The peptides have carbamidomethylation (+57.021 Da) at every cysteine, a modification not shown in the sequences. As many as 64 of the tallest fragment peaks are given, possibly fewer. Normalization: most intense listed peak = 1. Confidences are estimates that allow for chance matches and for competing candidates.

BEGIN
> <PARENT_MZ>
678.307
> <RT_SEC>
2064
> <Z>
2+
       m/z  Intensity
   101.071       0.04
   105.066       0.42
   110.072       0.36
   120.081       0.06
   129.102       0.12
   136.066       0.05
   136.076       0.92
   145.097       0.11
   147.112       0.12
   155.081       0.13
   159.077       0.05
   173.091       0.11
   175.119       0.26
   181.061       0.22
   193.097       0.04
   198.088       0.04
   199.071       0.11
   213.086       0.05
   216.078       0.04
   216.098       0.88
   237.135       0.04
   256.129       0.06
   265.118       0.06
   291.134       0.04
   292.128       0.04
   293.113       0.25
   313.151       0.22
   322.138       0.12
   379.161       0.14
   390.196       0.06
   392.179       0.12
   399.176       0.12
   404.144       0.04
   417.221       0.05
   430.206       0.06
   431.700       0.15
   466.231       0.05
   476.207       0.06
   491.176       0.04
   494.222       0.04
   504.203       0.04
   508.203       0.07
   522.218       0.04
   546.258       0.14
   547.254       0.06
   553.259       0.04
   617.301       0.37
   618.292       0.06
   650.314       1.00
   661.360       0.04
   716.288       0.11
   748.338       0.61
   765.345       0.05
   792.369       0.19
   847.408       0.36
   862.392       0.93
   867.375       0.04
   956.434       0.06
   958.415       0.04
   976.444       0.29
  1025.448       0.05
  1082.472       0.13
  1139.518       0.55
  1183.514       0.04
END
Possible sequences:
1. ATTGYPDPYGGEK: near certain, 99%
Modifications: none
Calculated mass: 1354.6041 Da
Matched intensity: 41%
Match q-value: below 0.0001
From protein: Epiplakin (EPPK1, P58107)
Protein's organism: Homo sapiens
Order not fixed by the main ion series: A1-T2, G10-E12
Peak labels: y1 = 147.112, y4 = 390.196, y5 = 553.259, y6 = 650.314, y7 = 765.345, y8 = 862.392, y8++ = 431.700, y9 = 1025.448, y10 = 1082.472, y11 = 1183.514, b2 = 173.091, b5 = 494.222, y1-H2O = 129.102, b2-H2O = 155.081, b3-H2O = 256.129, b4-H2O = 313.151, b5-H2O = 476.207, a2 = 145.097, a5 = 466.231, internal TGY = 322.138, internal PYGGE = 504.203, imm. Y = 136.076

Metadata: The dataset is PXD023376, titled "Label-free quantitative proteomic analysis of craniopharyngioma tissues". The sample under study is from Homo sapiens. Protease: trypsin. Fragmentation was carried out by HCD, with Q Exactive Plus as the instrument.